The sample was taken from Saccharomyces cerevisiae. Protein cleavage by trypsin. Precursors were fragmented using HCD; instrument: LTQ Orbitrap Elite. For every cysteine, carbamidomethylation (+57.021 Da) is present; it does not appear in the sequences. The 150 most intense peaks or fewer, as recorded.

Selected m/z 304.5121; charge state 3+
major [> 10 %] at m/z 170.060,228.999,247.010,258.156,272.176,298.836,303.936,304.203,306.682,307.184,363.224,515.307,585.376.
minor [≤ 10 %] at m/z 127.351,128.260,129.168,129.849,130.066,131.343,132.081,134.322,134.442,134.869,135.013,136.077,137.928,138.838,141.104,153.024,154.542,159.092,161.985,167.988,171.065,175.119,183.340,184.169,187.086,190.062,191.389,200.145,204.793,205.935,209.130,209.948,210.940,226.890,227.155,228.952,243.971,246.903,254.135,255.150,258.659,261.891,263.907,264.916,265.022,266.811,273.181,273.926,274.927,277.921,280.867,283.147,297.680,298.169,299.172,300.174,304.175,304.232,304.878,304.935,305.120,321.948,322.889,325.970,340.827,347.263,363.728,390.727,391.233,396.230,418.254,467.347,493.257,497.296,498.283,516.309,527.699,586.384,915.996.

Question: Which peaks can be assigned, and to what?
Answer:
m/z 159.092: imm. W
m/z 175.119: y1
m/z 204.793: y5^3
m/z 258.156: y4^2
m/z 258.659: y4^2 13C
m/z 272.176: a2
m/z 273.181: a2 13C
m/z 297.680: y5-H2O^2
m/z 298.169: y5-NH3^2
m/z 298.836: precursor-NH3^3
m/z 299.172: precursor-NH3^3 13C
m/z 306.682: y5^2
m/z 307.184: y5^2 13C
m/z 363.224: y6^2
m/z 363.728: y6^2 13C
m/z 418.254: y3
m/z 497.296: y4-H2O
m/z 498.283: y4-NH3
m/z 515.307: y4
m/z 516.309: y4 13C

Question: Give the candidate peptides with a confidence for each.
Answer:
* WIPPSRR (very high)